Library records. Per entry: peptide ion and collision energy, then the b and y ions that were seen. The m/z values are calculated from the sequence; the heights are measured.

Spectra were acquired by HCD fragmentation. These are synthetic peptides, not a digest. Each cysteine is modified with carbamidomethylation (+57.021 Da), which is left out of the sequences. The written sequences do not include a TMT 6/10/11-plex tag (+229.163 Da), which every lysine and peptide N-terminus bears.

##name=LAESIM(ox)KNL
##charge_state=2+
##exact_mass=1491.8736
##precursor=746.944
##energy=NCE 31
343.25/100% (b1)
414.29/52% (b2)
543.33/74% (b3)
603.40/31% (y3)
624.38/25% (b7^2)
630.37/33% (b4)
681.40/86% (b8^2)
743.45/38% (b5)
750.44/17% (y4)
890.49/18% (b6)
950.55/24% (y6)
1079.60/13% (y7)
1150.63/33% (y8)

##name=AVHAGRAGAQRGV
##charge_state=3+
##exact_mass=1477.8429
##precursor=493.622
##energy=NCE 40
118.09/10% (y1)
175.11/13% (y2)
269.17/95% (b3^2)
301.21/38% (b1)
304.69/17% (b4^2)
331.21/5% (y3)
400.28/100% (b2)
411.25/18% (b6^2)
436.25/11% (y9^2)
459.27/6% (y4)
471.77/8% (y10^2)
510.80/16% (b9^2)
537.33/31% (b3)
540.29/27% (y11^2)
574.83/23% (b10^2)
587.33/41% (y6)
589.83/19% (y12^2)
658.36/55% (y7)
665.39/8% (b5)

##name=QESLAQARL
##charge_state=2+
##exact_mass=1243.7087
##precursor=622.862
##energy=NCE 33
132.10/3% (y1)
288.20/7% (y2)
358.23/44% (b1)
359.24/11% (y3)
444.25/2% (y8^2)
487.27/42% (b2)
557.31/100% (b8^2)
558.34/12% (y5)
574.30/25% (b3)
671.42/9% (y6)
687.39/45% (b4)
758.42/66% (b5)
886.48/28% (b6)
887.49/35% (y8)
957.52/11% (b7)

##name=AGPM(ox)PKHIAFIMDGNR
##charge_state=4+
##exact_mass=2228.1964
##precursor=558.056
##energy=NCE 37
120.08/16% (imm. F)
175.12/31% (y1)
301.21/9% (b1)
346.18/100% (y3)
358.23/66% (b2)
398.57/69% (b7^3)
436.26/27% (b8^3)
459.94/45% (b9^3)
461.21/26% (y4)
508.96/21% (b10^3)
528.82/65% (b6^2)
592.25/69% (y5)
597.35/30% (b7^2)
602.32/19% (b4)
653.89/4% (b8^2)
689.41/5% (b9^2)
705.33/40% (y6)
762.94/16% (b10^2)
765.92/3% (y11^2)
814.45/10% (y12^2)
852.40/60% (y7)
923.44/94% (y8)
1036.52/21% (y9)
1173.58/6% (y10)

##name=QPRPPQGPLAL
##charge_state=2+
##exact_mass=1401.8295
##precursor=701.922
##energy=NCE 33
132.10/2% (y1)
203.14/6% (y2)
358.23/100% (b1)
403.25/2% (b5^2)
413.28/7% (y4)
467.28/12% (b6^2)
470.30/5% (y5)
495.79/12% (b7^2)
544.31/11% (b8^2)
600.86/60% (b9^2)
611.38/20% (b3)
636.37/89% (b10^2)
695.41/4% (y7)
792.46/28% (y8)
933.55/7% (b6)
948.56/2% (y9)
990.57/5% (b7)
1045.62/78% (y10)
1200.71/3% (b9)

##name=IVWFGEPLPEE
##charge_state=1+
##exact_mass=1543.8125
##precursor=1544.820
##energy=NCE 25
343.25/10% (b1)
374.16/16% (y3)
442.32/21% (b2)
584.29/14% (y5)
628.40/28% (b3)
713.34/1% (y6)
770.36/2% (y7)
775.47/41% (b4)
832.49/13% (b5)
917.43/3% (y8)
961.53/100% (b6)
1058.59/7% (b7)
1103.50/8% (y9)
1171.67/52% (b8)
1202.57/2% (y10)
1397.77/6% (b10)

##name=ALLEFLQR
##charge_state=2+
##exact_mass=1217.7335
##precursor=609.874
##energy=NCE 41
175.12/68% (y1)
301.21/42% (b1)
303.18/9% (y2)
414.29/43% (b2)
416.26/6% (y3)
527.38/37% (b3)
563.33/30% (y4)
656.42/100% (b4)
692.37/9% (y5)
803.49/44% (b5)
805.46/12% (y6)
916.57/9% (b6)
918.54/13% (y7)

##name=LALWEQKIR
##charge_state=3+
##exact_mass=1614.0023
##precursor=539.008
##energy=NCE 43
175.12/100% (y1)
288.20/11% (y2)
323.23/4% (y3^2)
343.25/49% (b1)
387.26/35% (y4^2)
414.29/74% (b2)
451.78/3% (y5^2)
527.38/73% (b3)
544.82/10% (y6^2)
601.37/10% (y7^2)
636.88/25% (y8^2)
645.46/3% (y3)
664.41/16% (b7^2)
713.45/18% (b4)
720.95/11% (b8^2)
773.52/6% (y4)
842.50/13% (b5)
902.56/7% (y5)
970.56/3% (b6)

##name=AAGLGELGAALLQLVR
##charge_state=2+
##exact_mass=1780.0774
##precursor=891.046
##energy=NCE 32
175.12/65% (y1)
274.19/8% (y2)
301.21/80% (b1)
372.24/66% (b2)
387.27/14% (y3)
429.27/50% (b3)
515.33/18% (y4)
542.35/71% (b4)
599.37/21% (b5)
628.41/10% (y5)
728.41/57% (b6)
741.50/16% (y6)
812.54/21% (y7)
841.50/44% (b7)
898.52/22% (b8)
940.59/58% (y9)
969.56/22% (b9)
1040.59/48% (b10)
1053.68/57% (y10)
1153.68/33% (b11)
1182.72/22% (y11)
1239.74/100% (y12)
1266.76/20% (b12)
1352.83/26% (y13)
1394.82/15% (b13)
1409.85/63% (y14)
1480.88/72% (y15)
1507.90/8% (b14)
1606.97/20% (b15)

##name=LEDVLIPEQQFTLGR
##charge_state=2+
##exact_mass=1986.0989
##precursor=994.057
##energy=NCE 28
175.12/4% (y1)
232.14/2% (y2)
343.25/14% (b1)
345.22/2% (y3)
446.27/3% (y4)
472.30/17% (b2)
587.32/57% (b3)
593.34/2% (y5)
686.39/24% (b4)
721.40/2% (y6)
799.48/45% (b5)
849.46/11% (y7)
912.56/100% (b6)
978.50/2% (y8)
1075.55/87% (y9)
1138.66/6% (b8)
1188.64/17% (y10)
1266.71/1% (b9)
1301.72/15% (y11)
1394.77/1% (b10)
1400.79/24% (y12)
1515.82/5% (y13)
1644.86/5% (y14)

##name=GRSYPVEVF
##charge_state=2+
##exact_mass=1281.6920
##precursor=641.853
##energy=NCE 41
166.09/31% (y1)
265.15/5% (y2)
287.19/3% (b1)
347.20/16% (b4^2)
395.72/66% (b5^2)
443.29/12% (b2)
445.26/35% (b6^2)
509.78/100% (b7^2)
530.32/9% (b3)
559.31/5% (b8^2)
590.32/4% (y5)
693.39/15% (b4)
790.44/12% (b5)
889.51/20% (b6)
1018.55/42% (b7)

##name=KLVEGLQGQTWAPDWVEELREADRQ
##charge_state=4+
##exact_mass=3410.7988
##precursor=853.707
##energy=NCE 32
147.08/3% (y1)
294.22/6% (b1^2)
303.18/50% (y2)
350.76/12% (b2^2)
400.29/35% (b3^2)
444.24/18% (y7^2)
464.82/44% (b4^2)
489.24/6% (y4)
493.33/35% (b5^2)
508.76/9% (y8^2)
548.27/6% (y13^3)
549.87/53% (b6^2)
587.43/3% (b1)
613.90/100% (b7^2)
618.28/6% (y5)
642.41/32% (b8^2)
700.51/3% (b2)
706.44/59% (b9^2)
715.85/82% (y11^2)
756.96/68% (b10^2)
773.37/3% (y12^2)
799.58/6% (b3)
857.41/50% (y14^2)
885.52/35% (b12^2)
928.62/6% (b4)
950.45/47% (y15^2)
985.64/6% (b5)
991.56/12% (b14^2)
1000.98/41% (y16^2)
1037.22/9% (b23^3)
1065.01/9% (y17^2)
1093.52/47% (y18^2)
1098.73/15% (b6)
1157.55/12% (y19^2)
1226.79/6% (b7)
1242.60/9% (y21^2)
1307.12/3% (y22^2)

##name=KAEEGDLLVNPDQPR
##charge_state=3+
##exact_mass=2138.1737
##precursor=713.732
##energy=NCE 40
175.12/10% (y1)
272.17/9% (y2)
294.22/3% (b1^2)
306.66/1% (y5^2)
329.74/2% (b2^2)
394.26/6% (b3^2)
400.23/26% (y3)
458.78/5% (b4^2)
487.29/3% (b5^2)
515.26/2% (y4)
544.80/100% (b6^2)
587.43/2% (b1)
601.35/27% (b7^2)
612.31/12% (y5)
657.89/12% (b8^2)
707.42/2% (b9^2)
726.35/9% (y6)
764.44/1% (b10^2)
787.51/2% (b3)
825.42/8% (y7)
938.51/4% (y8)
1051.59/5% (y9)
1088.60/9% (b6)
1201.68/3% (b7)
1223.64/1% (y11)
1314.77/1% (b8)